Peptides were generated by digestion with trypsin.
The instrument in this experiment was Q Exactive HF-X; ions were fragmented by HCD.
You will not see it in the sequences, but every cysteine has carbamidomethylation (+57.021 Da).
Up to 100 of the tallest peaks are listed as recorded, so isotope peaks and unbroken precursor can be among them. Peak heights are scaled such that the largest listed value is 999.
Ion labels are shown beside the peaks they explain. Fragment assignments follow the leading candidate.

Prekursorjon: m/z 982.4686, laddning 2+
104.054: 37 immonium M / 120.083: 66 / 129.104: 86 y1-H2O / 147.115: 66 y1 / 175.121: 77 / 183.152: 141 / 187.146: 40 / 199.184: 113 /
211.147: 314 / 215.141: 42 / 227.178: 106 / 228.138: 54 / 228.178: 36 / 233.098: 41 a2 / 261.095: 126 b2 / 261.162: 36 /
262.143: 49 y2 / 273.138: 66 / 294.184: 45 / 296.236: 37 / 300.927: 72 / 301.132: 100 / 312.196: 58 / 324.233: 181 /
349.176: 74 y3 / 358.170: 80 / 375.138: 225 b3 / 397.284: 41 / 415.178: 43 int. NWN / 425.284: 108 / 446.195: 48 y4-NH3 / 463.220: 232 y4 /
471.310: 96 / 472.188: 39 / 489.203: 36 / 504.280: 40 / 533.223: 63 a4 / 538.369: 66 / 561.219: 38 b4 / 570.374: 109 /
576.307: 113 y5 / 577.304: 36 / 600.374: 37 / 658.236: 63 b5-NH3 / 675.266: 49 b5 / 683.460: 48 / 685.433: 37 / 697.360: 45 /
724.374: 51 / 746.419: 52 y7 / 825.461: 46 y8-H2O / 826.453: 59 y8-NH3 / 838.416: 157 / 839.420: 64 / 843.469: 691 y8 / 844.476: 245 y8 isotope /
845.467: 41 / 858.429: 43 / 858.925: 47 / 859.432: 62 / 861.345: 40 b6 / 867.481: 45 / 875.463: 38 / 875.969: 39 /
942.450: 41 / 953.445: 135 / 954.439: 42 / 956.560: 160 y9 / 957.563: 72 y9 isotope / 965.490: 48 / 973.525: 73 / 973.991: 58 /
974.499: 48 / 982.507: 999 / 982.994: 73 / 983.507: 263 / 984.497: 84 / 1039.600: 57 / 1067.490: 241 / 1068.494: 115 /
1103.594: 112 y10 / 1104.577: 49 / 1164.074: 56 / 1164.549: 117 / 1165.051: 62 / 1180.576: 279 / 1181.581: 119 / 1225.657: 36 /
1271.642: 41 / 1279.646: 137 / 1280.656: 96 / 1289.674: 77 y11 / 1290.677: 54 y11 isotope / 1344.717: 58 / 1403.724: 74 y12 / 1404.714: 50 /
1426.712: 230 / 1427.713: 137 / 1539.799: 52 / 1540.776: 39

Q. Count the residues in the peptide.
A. The peptide has 16 residues.

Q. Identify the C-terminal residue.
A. Lysine (K)

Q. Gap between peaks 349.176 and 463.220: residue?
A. Gap 114.044: asparagine (N), residue mass 114.043.

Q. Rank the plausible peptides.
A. MENWNWM(+15.99)LPGLINSDK
Certainty: 99%

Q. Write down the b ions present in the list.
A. b2, b3, b4, b5 and b6.

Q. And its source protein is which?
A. serine-type D-Ala-D-Ala carboxypeptidase (dacA, A0A2X0SB16, Brochothrix thermosphacta), residues 232 to 247; it is shared, with other genes numbering 1.

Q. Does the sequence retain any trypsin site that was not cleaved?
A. It has none.